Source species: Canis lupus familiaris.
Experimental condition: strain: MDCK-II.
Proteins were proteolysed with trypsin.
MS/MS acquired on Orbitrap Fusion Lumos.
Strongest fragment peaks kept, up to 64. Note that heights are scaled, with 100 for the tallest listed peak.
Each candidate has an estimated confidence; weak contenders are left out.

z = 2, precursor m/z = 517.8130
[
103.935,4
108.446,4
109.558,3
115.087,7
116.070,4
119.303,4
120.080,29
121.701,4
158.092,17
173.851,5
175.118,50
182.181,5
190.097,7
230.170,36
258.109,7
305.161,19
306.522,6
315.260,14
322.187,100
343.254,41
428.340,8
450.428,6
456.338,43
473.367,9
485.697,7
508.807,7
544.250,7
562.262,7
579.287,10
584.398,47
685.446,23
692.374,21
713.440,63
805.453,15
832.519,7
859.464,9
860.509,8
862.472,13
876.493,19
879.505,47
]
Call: [TMT6plex]-LLDAAFR 0.70
Precursor neutral mass: 1033.611 Da
Peak annotations:
y1 175.118
y2 322.187
y5 579.287
y6 692.374
b1 343.254
b2 456.338
b5 713.440
b6 860.509
y1-NH3 158.092
y2-NH3 305.161
y5-NH3 562.262
a1 315.260
a2 428.340
a5 685.446
prec-H2O++ 508.807
int DAA 258.109
Imm-F 120.080
cleaved tag 230.170